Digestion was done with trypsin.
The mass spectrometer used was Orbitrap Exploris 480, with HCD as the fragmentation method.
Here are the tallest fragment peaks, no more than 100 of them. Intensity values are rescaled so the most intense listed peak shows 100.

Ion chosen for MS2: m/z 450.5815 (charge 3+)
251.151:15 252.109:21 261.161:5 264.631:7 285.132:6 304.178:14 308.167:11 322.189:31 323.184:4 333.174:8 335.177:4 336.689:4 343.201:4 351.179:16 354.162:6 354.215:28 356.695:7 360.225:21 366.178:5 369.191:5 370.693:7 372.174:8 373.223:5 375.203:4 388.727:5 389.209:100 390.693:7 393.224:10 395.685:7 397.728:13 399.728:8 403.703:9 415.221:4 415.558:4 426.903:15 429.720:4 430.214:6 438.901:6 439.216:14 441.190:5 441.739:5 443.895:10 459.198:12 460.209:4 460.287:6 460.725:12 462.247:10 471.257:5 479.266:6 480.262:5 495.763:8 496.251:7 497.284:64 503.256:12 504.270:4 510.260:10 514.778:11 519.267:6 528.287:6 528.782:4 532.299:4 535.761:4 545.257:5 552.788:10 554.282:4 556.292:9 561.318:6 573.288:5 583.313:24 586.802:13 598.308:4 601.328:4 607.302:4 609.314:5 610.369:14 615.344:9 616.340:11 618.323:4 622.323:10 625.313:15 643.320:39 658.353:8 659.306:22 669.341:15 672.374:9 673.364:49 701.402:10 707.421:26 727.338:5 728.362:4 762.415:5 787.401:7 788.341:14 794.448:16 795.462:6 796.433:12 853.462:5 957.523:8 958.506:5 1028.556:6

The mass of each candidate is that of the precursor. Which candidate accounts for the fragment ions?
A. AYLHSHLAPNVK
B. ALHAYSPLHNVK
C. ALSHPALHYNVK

The answer is B. Per candidate, the matched b and y ions number 3 for A, 20 for B and 5 for C.

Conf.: firm
Ion assignments: 251.15 is int LH, 252.11 is int HN, 304.18 is b3-18, 322.19 is b3, 343.20 is y3-17, 351.18 is int HNV, 354.22 is y6^2+, 360.23 is y3, 370.69 is b7^2+, 388.73 is y7-18^2+, 389.21 is y10^3+, 393.22 is b4, 397.73 is y7^2+, 426.90 is y11^3+, 459.20 is int HAYS, 462.25 is int PLHN, 479.27 is y8^2+, 480.26 is y4-17, 495.76 is b9^2+, 497.28 is y4, 514.78 is y9^2+, 552.79 is b10^2+, 556.29 is b5, 561.32 is int PLHNV, 583.31 is y10^2+, 610.37 is y5, 625.31 is b6-18, 643.32 is b6, 707.42 is y6, 794.45 is y7, 853.46 is b8, 957.52 is y8, 1028.56 is y9